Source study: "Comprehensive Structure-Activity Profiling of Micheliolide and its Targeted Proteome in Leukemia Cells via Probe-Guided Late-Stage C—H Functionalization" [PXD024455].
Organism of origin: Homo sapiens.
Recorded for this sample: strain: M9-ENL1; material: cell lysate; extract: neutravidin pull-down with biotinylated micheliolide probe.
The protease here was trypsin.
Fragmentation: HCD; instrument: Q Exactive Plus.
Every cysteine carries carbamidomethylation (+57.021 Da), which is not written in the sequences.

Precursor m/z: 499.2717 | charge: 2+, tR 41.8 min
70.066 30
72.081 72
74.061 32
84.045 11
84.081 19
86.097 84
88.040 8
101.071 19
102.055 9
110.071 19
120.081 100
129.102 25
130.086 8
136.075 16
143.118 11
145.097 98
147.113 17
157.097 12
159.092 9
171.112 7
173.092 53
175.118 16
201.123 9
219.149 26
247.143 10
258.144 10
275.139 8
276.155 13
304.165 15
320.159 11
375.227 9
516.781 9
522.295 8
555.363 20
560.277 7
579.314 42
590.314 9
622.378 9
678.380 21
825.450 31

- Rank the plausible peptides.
  TAFVGFVEK (confident, 99%)

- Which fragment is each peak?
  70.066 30 unknown
72.081 72 imm V
74.061 32 a1
84.045 11 imm E-H2O
84.081 19 imm K-NH3
86.097 84 unknown
88.040 8 unknown
101.071 19 unknown
102.055 9 imm E
110.071 19 unknown
120.081 100 imm F
129.102 25 y1-H2O
130.086 8 y1-NH3
136.075 16 unknown
143.118 11 unknown
145.097 98 a2
147.113 17 y1
157.097 12 VG internal
159.092 9 unknown
171.112 7 unknown
173.092 53 b2
175.118 16 unknown
201.123 9 unknown
219.149 26 FV-CO internal
247.143 10 FV internal
258.144 10 y2-H2O
275.139 8 unknown
276.155 13 y2
304.165 15 FVG internal
320.159 11 b3
375.227 9 y3
516.781 9 unknown
522.295 8 y4
555.363 20 unknown
560.277 7 unknown
579.314 42 y5
590.314 9 unknown
622.378 9 unknown
678.380 21 y6
825.450 31 y7

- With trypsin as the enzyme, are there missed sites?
  It has none.

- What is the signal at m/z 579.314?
  m/z 579.314 is assigned as y5, that is, the last 5 residues (GFVEK), charge 1+.

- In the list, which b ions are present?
  b2 and b3.

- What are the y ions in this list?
  y1, y2, y3, y4, y5, y6 and y7.